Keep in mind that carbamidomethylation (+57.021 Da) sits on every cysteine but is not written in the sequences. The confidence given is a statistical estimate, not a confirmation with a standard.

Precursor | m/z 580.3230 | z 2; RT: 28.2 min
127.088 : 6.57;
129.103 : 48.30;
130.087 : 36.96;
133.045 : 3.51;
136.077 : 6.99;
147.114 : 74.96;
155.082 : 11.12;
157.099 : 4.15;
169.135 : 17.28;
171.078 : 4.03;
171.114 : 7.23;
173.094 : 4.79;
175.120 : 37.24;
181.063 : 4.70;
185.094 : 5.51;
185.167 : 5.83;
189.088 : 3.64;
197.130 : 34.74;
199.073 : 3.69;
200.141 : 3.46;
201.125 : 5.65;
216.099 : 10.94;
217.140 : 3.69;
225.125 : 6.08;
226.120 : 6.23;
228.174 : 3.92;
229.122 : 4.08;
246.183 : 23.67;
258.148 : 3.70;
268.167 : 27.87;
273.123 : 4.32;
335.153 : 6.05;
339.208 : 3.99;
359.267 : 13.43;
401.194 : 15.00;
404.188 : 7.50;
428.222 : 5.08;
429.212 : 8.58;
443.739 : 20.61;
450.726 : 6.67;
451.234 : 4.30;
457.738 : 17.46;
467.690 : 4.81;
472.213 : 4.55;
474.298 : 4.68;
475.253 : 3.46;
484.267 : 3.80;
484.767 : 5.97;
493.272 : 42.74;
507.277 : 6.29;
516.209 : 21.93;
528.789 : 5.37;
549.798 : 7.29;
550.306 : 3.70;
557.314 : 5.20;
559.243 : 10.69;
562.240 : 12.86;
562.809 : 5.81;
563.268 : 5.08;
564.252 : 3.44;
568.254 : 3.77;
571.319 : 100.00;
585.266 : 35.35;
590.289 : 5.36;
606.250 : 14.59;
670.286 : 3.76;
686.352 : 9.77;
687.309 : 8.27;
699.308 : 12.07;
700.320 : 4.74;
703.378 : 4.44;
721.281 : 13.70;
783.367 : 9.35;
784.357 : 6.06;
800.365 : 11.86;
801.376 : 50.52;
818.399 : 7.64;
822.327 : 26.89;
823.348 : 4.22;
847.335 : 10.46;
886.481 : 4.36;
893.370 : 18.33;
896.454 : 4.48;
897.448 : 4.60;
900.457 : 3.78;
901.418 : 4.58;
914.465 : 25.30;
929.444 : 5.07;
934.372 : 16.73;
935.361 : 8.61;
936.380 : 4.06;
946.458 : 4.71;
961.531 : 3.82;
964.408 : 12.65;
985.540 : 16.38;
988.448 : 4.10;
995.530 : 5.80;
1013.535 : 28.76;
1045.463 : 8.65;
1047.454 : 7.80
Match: (ac)-RTEKEDLVK
Posterior probability: 0.60
Ion assignments: 147.114 -> y1; 246.183 -> y2; 359.267 -> y3; 474.298 -> y4; 961.531 -> y8; 429.212 -> b3; 557.314 -> b4; 686.352 -> b5; 801.376 -> b6; 401.194 -> b6^2; 914.465 -> b7; 457.738 -> b7^2; 1013.535 -> b8; 129.103 -> y1-H2O; 130.087 -> y1-NH3; 228.174 -> y2-H2O; 783.367 -> b6-H2O; 784.357 -> b6-NH3; 896.454 -> b7-H2O; 995.530 -> b8-H2O; 985.540 -> a8; 571.319 -> parent-H2O^2

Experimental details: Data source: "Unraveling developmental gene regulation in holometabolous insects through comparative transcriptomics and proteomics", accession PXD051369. The material is from Bombyx mori. Recorded for this sample: material: whole animal; time: egg, freshly laid (white); stage: egg. Peptides were generated by digestion with trypsin. Instrument: Orbitrap Exploris 480; fragmentation: HCD.